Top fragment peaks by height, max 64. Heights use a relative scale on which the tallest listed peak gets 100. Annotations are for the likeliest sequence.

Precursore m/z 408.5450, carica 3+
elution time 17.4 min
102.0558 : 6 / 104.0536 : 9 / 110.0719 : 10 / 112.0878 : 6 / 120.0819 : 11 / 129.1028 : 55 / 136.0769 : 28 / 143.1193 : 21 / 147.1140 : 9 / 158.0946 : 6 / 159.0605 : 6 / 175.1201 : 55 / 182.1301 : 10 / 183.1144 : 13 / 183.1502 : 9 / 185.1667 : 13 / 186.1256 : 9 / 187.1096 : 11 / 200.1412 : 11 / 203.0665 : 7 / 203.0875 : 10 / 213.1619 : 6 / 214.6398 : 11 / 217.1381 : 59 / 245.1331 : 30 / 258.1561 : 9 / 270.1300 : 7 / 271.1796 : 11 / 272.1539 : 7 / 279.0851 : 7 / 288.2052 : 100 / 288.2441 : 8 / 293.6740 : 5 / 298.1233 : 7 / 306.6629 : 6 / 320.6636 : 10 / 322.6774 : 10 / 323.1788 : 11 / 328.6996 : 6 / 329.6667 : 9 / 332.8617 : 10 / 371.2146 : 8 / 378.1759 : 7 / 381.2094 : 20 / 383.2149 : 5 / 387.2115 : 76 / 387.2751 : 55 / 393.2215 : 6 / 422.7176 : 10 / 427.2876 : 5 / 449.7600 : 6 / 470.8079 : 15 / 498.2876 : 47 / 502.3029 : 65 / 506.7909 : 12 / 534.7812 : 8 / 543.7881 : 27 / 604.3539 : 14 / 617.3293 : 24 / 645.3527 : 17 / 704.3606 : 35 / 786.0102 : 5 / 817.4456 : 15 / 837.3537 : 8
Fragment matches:
288.21,y2
387.21,precursor-64(3+)
502.30,y4
175.12,y1
387.28,y3
704.36,y6
617.33,y5
817.45,y7
271.18,y2-17
104.05,imm M
837.35,b7
279.09,b2
112.09,imm R-17
158.09,y1-17
Peptide: M[Oxidation]MKISDDVLR (60%); or MM[Oxidation]KISDDVLR (35%)
Same sequence; the site is what is uncertain.
Protein's organism: Acididesulfobacillus acetoxydans; Precursor neutral mass: 1222.613 Da

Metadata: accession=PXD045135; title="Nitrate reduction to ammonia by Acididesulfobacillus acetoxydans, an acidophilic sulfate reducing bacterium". Species: Acididesulfobacillus acetoxydans. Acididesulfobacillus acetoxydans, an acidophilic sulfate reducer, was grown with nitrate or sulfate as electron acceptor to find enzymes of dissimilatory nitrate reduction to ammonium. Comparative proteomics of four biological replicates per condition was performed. Conditions of this sample: strain: DSM 29876; material: cells; medium: anoxic basal medium with glycerol and yeast extract; time: mid-exponential phase; treatment: sulfate as electron acceptor (20 mM sulfate). Peptides were produced with trypsin as the protease. MS2 spectra: HCD, acquired on Orbitrap Exploris 480.